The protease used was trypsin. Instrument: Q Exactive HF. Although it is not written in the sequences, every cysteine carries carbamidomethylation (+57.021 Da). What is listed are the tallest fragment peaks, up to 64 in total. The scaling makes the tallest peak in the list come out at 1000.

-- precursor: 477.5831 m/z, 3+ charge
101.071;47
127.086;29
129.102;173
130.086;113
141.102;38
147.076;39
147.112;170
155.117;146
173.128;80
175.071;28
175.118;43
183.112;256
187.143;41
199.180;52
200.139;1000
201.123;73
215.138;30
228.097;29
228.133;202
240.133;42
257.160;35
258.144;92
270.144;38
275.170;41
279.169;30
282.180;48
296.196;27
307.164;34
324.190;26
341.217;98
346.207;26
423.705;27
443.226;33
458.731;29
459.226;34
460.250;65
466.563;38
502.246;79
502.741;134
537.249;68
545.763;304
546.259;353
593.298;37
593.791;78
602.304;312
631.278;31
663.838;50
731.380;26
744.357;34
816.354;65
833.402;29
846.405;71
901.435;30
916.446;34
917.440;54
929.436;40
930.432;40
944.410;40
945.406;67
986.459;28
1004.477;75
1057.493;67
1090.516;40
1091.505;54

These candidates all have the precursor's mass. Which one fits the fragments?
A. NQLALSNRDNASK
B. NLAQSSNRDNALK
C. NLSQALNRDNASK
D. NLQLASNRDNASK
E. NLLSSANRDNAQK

NLLSSANRDNAQK, choice E. Matches among the b and y ions: 1 for A, 4 for B, 4 for C, 3 for D and 12 for E.

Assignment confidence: near certain
Fragment ions:
y1 +K: 147.112
y2 +Q: 275.170
y3 +A: 346.207
y4 +N: 460.250
y6 +RD: 731.380
y8++ +AN: 458.731
y9++ +S: 502.246
y10 +S: 1090.516
y10++: 545.763
y11++ +L: 602.304
b2 +NL: 228.133
b3 +L: 341.217
y1-H2O: 129.102
y1-NH3: 130.086
y2-H2O: 257.160
y2-NH3: 258.144
y4-NH3: 443.226
y9-NH3: 986.459
y10-NH3++: 537.249
y11-H2O++: 593.298
y11-NH3++: 593.791
b3-NH3: 324.190
a2: 200.139
internal SS-CO: 147.076
internal LS-CO: 173.128
internal SS: 175.071
internal LS-H2O: 183.112
internal LS: 201.123
imm. Q: 101.071